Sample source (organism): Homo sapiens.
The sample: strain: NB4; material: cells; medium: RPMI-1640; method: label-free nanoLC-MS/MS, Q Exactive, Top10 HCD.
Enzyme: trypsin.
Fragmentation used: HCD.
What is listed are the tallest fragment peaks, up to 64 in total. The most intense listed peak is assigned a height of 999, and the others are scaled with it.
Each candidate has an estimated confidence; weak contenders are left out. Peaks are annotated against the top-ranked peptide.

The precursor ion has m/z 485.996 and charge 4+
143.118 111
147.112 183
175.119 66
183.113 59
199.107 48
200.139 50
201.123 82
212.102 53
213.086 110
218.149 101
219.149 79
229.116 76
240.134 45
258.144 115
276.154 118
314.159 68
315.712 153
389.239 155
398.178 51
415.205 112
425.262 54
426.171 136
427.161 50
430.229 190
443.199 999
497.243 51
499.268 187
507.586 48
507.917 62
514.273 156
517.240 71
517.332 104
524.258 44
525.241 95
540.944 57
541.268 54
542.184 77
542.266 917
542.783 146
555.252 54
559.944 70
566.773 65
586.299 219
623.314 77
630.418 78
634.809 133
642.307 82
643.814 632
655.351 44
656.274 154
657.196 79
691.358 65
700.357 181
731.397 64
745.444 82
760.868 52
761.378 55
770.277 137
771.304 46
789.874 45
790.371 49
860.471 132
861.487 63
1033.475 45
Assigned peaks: 147.112: y1 +K | 276.154: y2 +E | 389.239: y3 +L | 517.332: y4 +K | 630.418: y5 +I | 315.712: y5^2 | 745.444: y6 +D | 860.471: y7 +D | 499.268: y8^2 +H | 542.783: y9^2 +S | 586.299: y10^2 +S | 643.814: y11^2 +D | 700.357: y12^2 +L | 314.159: b3 +(+43.01)-RGG | 443.199: b4 +E | 542.266: b5 +V | 655.351: b6 +L | 656.274: b12^2 | 258.144: y2-18 | 634.809: y11-18^2 | 426.171: b4-17 | 524.258: b5-18 | 525.241: b5-17 | 415.205: a4 | 514.273: a5 | 201.123: int(EV-28) | 229.116: int(EV)
Call: (+43.01)-RGGEVLDSSHDDIKLEK - confident, 99%
Formula: C80H133N25O31; Matched intensity: 68%; Cleavages seen: 14 of 16; Taxon: Homo sapiens; Measured neutral mass: 1939.955 Da; Order not fixed by the main ion series: R1-G3